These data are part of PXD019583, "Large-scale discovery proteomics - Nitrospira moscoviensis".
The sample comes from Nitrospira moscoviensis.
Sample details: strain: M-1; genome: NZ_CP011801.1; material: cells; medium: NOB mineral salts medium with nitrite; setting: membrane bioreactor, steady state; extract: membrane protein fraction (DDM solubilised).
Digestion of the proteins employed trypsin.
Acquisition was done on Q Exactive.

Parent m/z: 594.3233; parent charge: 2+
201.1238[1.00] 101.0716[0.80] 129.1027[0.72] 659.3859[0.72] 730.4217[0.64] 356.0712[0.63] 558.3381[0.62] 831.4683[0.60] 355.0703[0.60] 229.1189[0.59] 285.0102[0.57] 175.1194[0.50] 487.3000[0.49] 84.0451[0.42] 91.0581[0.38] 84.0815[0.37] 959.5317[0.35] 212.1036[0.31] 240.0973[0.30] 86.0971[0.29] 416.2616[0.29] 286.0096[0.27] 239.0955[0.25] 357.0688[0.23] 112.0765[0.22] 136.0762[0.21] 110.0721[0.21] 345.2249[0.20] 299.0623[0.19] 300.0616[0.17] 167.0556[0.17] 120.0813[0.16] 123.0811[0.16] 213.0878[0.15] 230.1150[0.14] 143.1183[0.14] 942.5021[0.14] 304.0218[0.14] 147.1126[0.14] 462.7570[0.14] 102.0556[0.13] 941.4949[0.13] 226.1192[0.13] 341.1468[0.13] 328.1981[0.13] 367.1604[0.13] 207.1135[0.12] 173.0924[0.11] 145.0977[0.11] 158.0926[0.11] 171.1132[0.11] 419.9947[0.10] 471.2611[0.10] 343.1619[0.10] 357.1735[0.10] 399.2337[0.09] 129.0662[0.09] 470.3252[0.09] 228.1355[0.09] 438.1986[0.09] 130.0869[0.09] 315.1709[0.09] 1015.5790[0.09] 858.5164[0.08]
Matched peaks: {"175.1194": "y1+ +R", "345.2249": "y3+ +GL", "416.2616": "y4+ +A", "487.3000": "y5+ +A", "558.3381": "y6+ +A", "659.3859": "y7+ +T", "730.4217": "y8+ +A", "831.4683": "y9+ +T", "959.5317": "y10+ +Q", "229.1189": "b2+ +VE", "357.1735": "b3+ +Q", "158.0926": "y1-NH3+", "328.1981": "y3-NH3+", "399.2337": "y4-NH3+", "942.5021": "y10-NH3+", "471.2611": "y10-H2O++", "201.1238": "a2+", "129.0662": "internal AG", "143.1183": "internal GL-CO", "145.0977": "internal TA-CO", "171.1132": "internal GL", "173.0924": "internal TA", "212.1036": "internal QT-H2O", "230.1150": "internal QT", "84.0451": "immonium E-H2O", "86.0971": "immonium L/I", "101.0716": "immonium Q", "102.0556": "immonium E"}
Call: VEQTATAAAGLR - 0.99
Calculated monoisotopic mass: 1186.6306 Da; Precursor error: +1.2 ppm; Share of listed intensity explained: 54%; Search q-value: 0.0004; Source protein: Peptidoglycan-associated lipoprotein (pal, A0A0K2GBE8); Species: Nitrospira moscoviensis; Stretches of unproven order: V1-E2, G10-L11